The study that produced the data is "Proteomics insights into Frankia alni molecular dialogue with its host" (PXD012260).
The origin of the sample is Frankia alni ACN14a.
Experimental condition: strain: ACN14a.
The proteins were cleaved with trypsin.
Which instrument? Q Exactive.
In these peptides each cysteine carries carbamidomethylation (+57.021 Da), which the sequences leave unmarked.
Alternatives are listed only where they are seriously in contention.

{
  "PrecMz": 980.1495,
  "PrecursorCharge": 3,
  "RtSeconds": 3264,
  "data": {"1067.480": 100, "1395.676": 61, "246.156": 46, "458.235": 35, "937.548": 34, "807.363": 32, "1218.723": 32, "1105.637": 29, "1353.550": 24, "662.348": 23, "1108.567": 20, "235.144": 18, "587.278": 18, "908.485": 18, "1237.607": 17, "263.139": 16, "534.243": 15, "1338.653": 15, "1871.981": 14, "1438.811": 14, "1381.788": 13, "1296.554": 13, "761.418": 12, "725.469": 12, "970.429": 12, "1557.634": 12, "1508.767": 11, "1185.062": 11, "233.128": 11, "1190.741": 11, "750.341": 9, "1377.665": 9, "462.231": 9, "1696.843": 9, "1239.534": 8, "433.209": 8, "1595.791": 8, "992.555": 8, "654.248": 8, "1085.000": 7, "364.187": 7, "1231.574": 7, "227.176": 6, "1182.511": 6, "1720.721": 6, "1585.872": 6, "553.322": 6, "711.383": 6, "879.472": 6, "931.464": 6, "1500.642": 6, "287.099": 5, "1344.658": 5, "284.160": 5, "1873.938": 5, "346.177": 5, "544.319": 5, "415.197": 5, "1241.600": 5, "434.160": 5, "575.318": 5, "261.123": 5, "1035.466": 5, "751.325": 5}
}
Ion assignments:
- 246.156: y2 +AR
- 458.235: y4 +PD
- 587.278: y5 +E
- 750.341: y6 +Y
- 807.363: y7 +G
- 970.429: y8 +Y
- 1067.480: y9 +P
- 534.243: y9^2
- 1182.511: y10 +D
- 1239.534: y11 +G
- 1296.554: y12 +G
- 1500.642: y14 +FG
- 1720.721: y16 +YG
- 227.176: b2 +LL
- 725.469: b7
- 937.548: b9 +PD
- 1105.637: b11 +PA
- 553.322: b11^2
- 1218.723: b12 +I
- 1381.788: b13 +Y
- 1438.811: b14 +G
- 1585.872: b15 +F
- 1871.981: b19
- 544.319: b11-H2O^2
- 233.128: int PY-CO
- 261.123: int PY
- 287.099: int GGGD
Proposed sequence: LLTGALRPDPAIYGFGGGDPYGYEPDAR, probability 0.99
Mods: none; Explained intensity: 55%; Cleavages seen: 18 of 27; Source protein: Glycosyl hydrolase (glgX, Q0RDG1); Organism: Frankia alni; Observed mass: 2937.427 Da; Stretches of unproven order: T3-R7, P8-D9, P10-A11, P25-D26, A27-R28